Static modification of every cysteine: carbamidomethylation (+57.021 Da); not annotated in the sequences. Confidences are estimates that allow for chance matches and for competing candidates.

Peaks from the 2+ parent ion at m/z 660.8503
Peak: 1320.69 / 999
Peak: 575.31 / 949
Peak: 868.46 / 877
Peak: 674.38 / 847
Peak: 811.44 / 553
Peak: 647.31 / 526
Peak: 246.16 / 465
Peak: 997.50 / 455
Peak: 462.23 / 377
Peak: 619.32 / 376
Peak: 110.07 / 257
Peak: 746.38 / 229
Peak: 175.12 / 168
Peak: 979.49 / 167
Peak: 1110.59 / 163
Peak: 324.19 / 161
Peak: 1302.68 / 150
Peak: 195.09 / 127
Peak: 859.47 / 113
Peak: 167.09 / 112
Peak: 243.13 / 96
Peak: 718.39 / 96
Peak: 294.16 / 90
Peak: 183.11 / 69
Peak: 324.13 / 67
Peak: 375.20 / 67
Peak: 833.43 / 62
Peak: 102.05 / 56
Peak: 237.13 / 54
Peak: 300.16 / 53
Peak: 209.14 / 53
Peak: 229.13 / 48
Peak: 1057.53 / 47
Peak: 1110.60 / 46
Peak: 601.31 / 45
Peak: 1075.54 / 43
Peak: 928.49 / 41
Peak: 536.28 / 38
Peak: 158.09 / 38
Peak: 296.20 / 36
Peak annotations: {"175.12": "y1", "246.16": "y2", "375.20": "y3", "462.23": "y4", "575.31": "y5", "674.38": "y6", "811.44": "y7", "868.46": "y8", "997.50": "y9", "1110.59": "y10", "324.19": "b3", "647.31": "b6", "746.38": "b7", "859.47": "b8", "1075.54": "b10", "158.09": "y1-NH3", "229.13": "y2-NH3", "979.49": "y9-H2O", "928.49": "b9-H2O", "1057.53": "b10-H2O", "183.11": "a2", "296.20": "a3", "619.32": "a6", "718.39": "a7", "1320.69": "precursor", "167.09": "int. GH-CO", "195.09": "int. GH", "209.14": "int. HV-CO", "237.13": "int. HV", "243.13": "int. LE", "294.16": "int. GHV", "300.16": "int. LEG", "324.13": "int. EGH", "102.05": "immonium E", "110.07": "immonium H"}
Proposed peptide: (-17.03)-QVLEGHVLSEAR, confident
Modified residues: cyclisation to pyroglutamate on the N-terminus; Elemental formula: C57H93N17O19; Calculated monoisotopic mass: 1319.6834 Da; Mass error: +2.0 ppm; Share of listed intensity explained: 96%; Neutral mass: 1319.686 Da; Order not shown by the fragments: Q1-V2

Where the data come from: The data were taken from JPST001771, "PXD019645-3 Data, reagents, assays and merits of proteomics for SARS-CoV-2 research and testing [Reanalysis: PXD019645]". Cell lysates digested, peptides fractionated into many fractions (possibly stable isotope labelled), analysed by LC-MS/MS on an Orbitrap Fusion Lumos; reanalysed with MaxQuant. Sample details: material: cells. Proteins were cut into peptides with trypsin. Instrument = Orbitrap Fusion Lumos.